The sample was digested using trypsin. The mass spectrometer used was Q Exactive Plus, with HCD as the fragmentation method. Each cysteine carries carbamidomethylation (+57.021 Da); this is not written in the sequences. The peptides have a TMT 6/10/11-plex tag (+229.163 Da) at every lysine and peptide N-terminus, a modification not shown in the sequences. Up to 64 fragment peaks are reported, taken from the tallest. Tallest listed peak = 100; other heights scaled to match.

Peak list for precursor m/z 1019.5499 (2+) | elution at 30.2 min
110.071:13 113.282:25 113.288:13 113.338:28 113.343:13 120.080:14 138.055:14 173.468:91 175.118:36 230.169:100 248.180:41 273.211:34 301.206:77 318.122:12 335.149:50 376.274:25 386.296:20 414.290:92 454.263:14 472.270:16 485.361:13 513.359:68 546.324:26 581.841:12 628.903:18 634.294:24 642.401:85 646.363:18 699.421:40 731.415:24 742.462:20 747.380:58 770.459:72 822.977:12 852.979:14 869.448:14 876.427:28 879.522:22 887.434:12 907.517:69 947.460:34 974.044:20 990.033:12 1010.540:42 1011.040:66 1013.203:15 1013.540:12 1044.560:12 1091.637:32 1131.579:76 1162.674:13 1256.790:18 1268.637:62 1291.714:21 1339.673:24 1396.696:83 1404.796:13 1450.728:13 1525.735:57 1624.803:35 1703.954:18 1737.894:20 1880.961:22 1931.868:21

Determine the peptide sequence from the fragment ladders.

The precursor ion (m/z 1019.5499, charge 2+) has a neutral mass of 2037.085 Da.

The y series is read from the C-terminus and starts from water plus a proton (19.018):
y1 175.118: +156.100 = R
y2 335.149: +160.031 = C(+57.02)
y? 634.294: +299.145 = a mass that would fit L/I + W
y? 747.380: +113.086 = L/I
y? 876.427: +129.047 = perhaps E
y? 947.460: +71.033 = A
y? 1131.579: +184.119 = a mass that would fit A + L/I
y? 1268.637: +137.058 = H
y? 1339.673: +71.036 = A
y? 1396.696: +57.023 = G
y? 1525.735: +129.039 = E
y? 1624.803: +99.068 = V
y? 1737.894: +113.091 = L/I
Beyond the last y ion, up to the whole peptide (MH+): 300.20 = A with the terminal +229.16

We read the b series from the N-terminus, starting from a proton (1.007):
b1 301.206: +300.199 = A with the terminal +229.16
b2 414.290: +113.084 = L/I
b3 513.359: +99.069 = V
b4 642.401: +129.042 = E
b5 699.421: +57.020 = G
b6 770.459: +71.038 = A
b7 907.517: +137.058 = H
b9 1091.637: +184.120 = a mass that would fit A + L/I
b10 1162.674: +71.037 = A
b11 1291.714: +129.040 = perhaps E
b12 1404.796: +113.082 = L/I
b? 1703.954: +299.158 = a mass that would fit L/I + W
Mass difference, last b ion to MH+ minus H2O: 316.13 = a mass that would fit C(+57.02) + R

Sequence with mass gaps: ALVEGAH<gap 184.120>A<gap 129.040>L<gap 299.158>CR. L stands for leucine or isoleucine, which have the same mass.

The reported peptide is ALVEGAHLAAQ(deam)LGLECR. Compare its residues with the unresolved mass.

The gap of 184.120 is LA, calculated 184.121.
The gap of 129.040 is Q(deam), calculated 129.043.
The gap of 299.158 is GLE, calculated 299.148.
The whole peptide comes to 2037.088 Da, against 2037.085 measured.

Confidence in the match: near certain, 99%
Fragment assignments: 110.071 immonium H, 175.118 y1, 230.169 cleaved tag, 273.211 a1, 301.206 b1, 318.122 y2-NH3, 335.149 y2, 386.296 a2, 414.290 b2, 485.361 a3, 513.359 b3, 546.324 b9^2, 581.841 b10^2, 634.294 y5, 642.401 b4, 646.363 b11^2, 699.421 b5, 731.415 b13^2, 742.462 a6, 747.380 y6, 770.459 b6, 869.448 y16^2, 876.427 y7, 879.522 a7, 907.517 b7, 947.460 y8, 1010.540 p-H2O^2, 1011.040 p-NH3^2, 1091.637 b9, 1131.579 y10, 1162.674 b10, 1268.637 y11, 1291.714 b11, 1339.673 y12, 1396.696 y13, 1404.796 b12, 1525.735 y14, 1624.803 y15, 1703.954 b15, 1737.894 y16